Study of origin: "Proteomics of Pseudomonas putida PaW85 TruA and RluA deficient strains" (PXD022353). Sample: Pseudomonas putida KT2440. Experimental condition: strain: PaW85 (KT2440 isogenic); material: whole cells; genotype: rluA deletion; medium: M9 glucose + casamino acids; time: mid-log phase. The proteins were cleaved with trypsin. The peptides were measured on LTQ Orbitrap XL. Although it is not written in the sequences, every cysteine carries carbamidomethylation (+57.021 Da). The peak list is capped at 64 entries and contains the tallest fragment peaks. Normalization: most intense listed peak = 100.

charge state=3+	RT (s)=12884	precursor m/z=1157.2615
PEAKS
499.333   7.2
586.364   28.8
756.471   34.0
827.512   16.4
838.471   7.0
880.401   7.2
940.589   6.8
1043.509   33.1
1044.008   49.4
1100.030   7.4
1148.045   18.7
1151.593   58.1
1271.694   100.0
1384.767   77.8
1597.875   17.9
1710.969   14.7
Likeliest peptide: LPGSRVEVEGEGCNFQLNVISDELAGLSPVKR, probability 90%
Modified residues: only the fixed ones | Monoisotopic mass: 3468.7671 Da | Precursor mass error: -1.3 ppm | Bonds covered: 10 of 31 | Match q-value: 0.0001 | Protein: BolA family protein (ttg2F, Q88P89) | Taxon: Pseudomonas putida
Peak assignments:
m/z 1271.69: y12
m/z 1384.77: y13
m/z 1151.59: precursor-NH3^3
m/z 1044.01: b19^2 M+1
m/z 756.47: y7
m/z 1043.51: b19^2
m/z 586.36: y5
m/z 1597.88: y15
m/z 827.51: y8
m/z 1710.97: y16
m/z 1100.03: b20^2
m/z 499.33: y4
m/z 880.40: b16^2
m/z 838.47: b8
m/z 940.59: y9